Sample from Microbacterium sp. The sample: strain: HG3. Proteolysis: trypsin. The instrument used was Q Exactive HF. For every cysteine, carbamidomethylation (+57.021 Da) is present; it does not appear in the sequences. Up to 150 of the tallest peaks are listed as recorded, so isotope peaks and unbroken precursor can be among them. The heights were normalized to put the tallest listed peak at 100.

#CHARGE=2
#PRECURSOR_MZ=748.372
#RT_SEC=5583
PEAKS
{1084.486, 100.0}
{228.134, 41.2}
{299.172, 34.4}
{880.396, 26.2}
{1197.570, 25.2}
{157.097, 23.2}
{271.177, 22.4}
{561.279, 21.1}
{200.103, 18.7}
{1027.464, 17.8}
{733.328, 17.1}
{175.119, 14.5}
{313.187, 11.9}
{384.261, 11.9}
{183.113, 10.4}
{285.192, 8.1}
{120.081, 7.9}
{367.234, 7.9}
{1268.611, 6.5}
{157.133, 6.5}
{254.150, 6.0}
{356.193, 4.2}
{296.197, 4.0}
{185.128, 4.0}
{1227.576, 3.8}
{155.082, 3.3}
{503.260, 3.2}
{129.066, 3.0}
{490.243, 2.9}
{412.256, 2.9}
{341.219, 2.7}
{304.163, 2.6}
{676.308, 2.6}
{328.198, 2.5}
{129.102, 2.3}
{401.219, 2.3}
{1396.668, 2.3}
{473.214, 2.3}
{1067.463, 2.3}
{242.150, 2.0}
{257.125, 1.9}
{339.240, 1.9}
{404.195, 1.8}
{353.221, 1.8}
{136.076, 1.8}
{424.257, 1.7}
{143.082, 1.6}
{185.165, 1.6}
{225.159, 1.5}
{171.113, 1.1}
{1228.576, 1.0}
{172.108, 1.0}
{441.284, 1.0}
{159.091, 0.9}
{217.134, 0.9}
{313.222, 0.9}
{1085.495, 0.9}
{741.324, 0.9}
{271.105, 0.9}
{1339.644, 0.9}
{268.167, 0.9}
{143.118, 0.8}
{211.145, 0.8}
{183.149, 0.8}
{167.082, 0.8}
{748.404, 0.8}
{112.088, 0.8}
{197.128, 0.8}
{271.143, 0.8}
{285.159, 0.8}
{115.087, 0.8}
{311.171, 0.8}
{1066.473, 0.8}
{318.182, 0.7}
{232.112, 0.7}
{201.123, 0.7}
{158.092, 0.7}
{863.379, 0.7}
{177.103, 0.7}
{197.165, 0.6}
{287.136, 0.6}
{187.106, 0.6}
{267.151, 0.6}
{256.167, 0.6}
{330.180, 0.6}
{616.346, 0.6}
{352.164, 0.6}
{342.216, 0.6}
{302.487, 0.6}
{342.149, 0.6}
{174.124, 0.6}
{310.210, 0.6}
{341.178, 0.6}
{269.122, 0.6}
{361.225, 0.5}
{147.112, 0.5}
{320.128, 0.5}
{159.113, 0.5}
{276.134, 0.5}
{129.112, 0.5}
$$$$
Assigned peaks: 1084.486 = y9; 228.134 = b3; 299.172 = b4; 880.396 = y7; 1197.570 = y10; 157.097 = b2; 271.177 = a4; 561.279 = y4; 200.103 = internal GAA; 1027.464 = y8; 733.328 = y6; 175.119 = y1; 313.187 = internal GAAI; 384.261 = a5; 120.081 = Imm-F; 1268.611 = y11; 157.133 = internal AI-CO; 185.128 = internal AI; 129.066 = internal GA; 490.243 = y3; 412.256 = b5; 304.163 = y2; 676.308 = y5; 129.102 = a2; 1396.668 = y13; 473.214 = y3-NH3; 1067.463 = y9-NH3; 242.150 = internal AIG; 143.082 = internal AA; 171.113 = internal IG; 159.091 = Imm-W; 1085.495 = y9 M+1; 1339.644 = y12; 143.118 = internal IG-CO; 112.088 = Imm-R-NH3; 115.087 = internal AA-CO; 1066.473 = y9-H2O; 318.182 = internal IGF; 158.092 = y1-NH3; 287.136 = y2-NH3; 256.167 = internal AAI; 616.346 = b7; 352.164 = internal GFF; 129.112 = Imm-R
Interpretation: VGAAIGFFGDAWER
Confidence: firm
Other possibilities: none
Mods: none | Chemical formula: C70H98N18O19 | Bond coverage: 13 of 13 | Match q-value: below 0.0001 | Protein: IMP dehydrogenase (guaB, A0ACD4B9H0) | Position in protein: 225-238 | Measured neutral mass: 1494.729 Da | Order taken from the database: none